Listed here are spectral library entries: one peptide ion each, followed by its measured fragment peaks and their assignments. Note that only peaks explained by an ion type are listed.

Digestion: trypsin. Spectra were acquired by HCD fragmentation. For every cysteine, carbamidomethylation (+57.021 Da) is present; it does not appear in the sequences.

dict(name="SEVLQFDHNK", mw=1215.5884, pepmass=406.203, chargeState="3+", masses=[120.081, 129.102, 130.086, 147.113, 185.165, 189.087, 201.123, 213.159, 217.082, 229.117, 242.149, 244.129, 252.109, 253.093, 261.155, 316.150, 385.682, 386.175, 398.213, 400.164, 451.229, 500.764, 513.241, 660.309, 770.353, 771.340, 788.368, 901.453], heights=[367, 475, 292, 524, 679, 1000, 203, 168, 736, 55, 177, 42, 60, 43, 212, 70, 195, 340, 228, 47, 204, 43, 172, 574, 181, 340, 374, 163], ann=["imm. F", "y1-H2O", "y1-NH3", "y1", "int. VL-CO", "a2", "int. EV-CO", "int. VL", "b2", "int. EV", "int. LQ", "y2-NH3", "int. HN", "int. DH", "y2", "b3", "y6-H2O 2+", "y6-NH3 2+", "y3", "int. FDH", "y7 2+", "y8 2+", "y4", "y5", "y6-H2O", "y6-NH3", "y6", "y7"])
ID confidence: 99%